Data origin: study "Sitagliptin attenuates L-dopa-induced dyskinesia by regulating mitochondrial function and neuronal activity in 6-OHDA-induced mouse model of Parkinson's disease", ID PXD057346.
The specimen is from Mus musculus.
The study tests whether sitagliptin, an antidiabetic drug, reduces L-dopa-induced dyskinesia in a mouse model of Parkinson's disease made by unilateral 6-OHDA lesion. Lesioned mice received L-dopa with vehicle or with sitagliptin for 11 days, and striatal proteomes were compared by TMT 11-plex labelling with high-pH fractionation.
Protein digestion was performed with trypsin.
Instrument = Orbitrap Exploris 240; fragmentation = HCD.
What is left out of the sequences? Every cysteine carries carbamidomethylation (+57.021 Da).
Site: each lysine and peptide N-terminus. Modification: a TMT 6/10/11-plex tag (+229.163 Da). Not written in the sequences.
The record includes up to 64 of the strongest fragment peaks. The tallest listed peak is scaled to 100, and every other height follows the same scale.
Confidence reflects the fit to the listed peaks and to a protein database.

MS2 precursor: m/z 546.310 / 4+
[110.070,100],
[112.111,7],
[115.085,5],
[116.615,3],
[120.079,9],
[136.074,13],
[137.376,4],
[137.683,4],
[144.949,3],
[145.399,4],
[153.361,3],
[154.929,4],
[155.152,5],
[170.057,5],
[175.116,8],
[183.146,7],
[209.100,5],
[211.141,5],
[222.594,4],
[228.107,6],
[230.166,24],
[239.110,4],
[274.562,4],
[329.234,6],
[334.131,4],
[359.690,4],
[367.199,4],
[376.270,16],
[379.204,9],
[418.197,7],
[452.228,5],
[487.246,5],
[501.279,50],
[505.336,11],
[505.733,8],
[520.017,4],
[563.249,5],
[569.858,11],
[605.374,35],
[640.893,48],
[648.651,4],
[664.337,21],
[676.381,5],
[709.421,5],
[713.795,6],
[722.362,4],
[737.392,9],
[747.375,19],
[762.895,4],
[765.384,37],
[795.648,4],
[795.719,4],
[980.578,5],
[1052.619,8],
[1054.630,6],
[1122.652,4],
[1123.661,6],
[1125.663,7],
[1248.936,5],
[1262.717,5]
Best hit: VGDYTHAAEYLKK, 0.99
Bond coverage: 9 of 12
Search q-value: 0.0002
Protein: mRNA cap guanine-N(7) methyltransferase (Rnmt, Q9D0L8)
Position in protein: 423-435
Peak identities: y1 +K at 376.270 | y4(2+) +YLK at 505.336 | y5(2+) +E at 569.858 | y6(2+) +A at 605.374 | y7(2+) +A at 640.893 | y8(2+) +H at 709.421 | b1 +V at 329.234 | b3 +GD at 501.279 | b4 +Y at 664.337 | b5 +T at 765.384 | b7(2+) +HA at 487.246 | b5-H2O at 747.375 | a5 at 737.392 | int HA at 209.100 | int TH at 239.110 | Imm-H at 110.070 | Imm-Y at 136.074 | whole tag at 230.166